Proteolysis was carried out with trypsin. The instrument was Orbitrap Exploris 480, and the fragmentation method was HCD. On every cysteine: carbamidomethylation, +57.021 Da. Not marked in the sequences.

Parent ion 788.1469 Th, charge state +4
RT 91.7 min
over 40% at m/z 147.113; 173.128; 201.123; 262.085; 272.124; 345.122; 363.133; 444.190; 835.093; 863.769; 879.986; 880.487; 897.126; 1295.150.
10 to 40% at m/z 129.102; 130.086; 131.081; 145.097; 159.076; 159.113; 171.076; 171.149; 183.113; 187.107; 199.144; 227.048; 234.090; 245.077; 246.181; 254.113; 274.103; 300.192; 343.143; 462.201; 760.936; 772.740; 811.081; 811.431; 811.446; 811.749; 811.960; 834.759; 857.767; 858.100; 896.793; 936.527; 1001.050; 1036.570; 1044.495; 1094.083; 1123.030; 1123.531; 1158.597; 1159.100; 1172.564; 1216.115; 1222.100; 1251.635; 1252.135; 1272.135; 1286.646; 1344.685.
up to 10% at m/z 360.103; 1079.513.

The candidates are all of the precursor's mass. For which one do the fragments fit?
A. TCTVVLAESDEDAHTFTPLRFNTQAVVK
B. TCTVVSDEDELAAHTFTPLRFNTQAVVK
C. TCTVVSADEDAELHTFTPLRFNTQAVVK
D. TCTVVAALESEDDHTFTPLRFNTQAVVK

Answer: C, TCTVVSADEDAELHTFTPLRFNTQAVVK. Matched b and y ions stand at 14 for A, 16 for B, 22 for C and 14 for D.

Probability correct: 99%
Peak annotations: 129.102 [y1-H2O], 130.086 [y1-NH3], 131.081 [int. SA-CO], 147.113 [y1], 159.076 [int. SA], 159.113 [int. VS-CO], 171.149 [int. VV-CO], 173.128 [y3^2], 183.113 [int. TV-H2O], 187.107 [int. VS], 199.144 [int. VV], 201.123 [int. TV], 234.090 [a2], 245.077 [int. DE], 246.181 [y2], 262.085 [b2], 274.103 [int. SAD], 300.192 [int. TVV], 345.122 [b3-H2O], 360.103 [int. DED], 363.133 [b3], 444.190 [b4-H2O], 462.201 [b4], 760.936 [y13^2], 772.740 [y20^3], 811.081 [y21^3], 834.759 [y22^3], 835.093 [y22^3 iso1], 863.769 [y23^3], 879.986 [y15^2], 880.487 [y15^2 iso1], 896.793 [y24^3], 897.126 [y24^3 iso1], 936.527 [y16^2], 1001.050 [y17^2], 1036.570 [y18^2], 1094.083 [y19^2], 1158.597 [y20^2], 1159.100 [y20^2 iso1], 1216.115 [y21^2], 1251.635 [y22^2], 1252.135 [y22^2 iso1], 1286.646 [y23-NH3^2], 1295.150 [y23^2], 1344.685 [y24^2]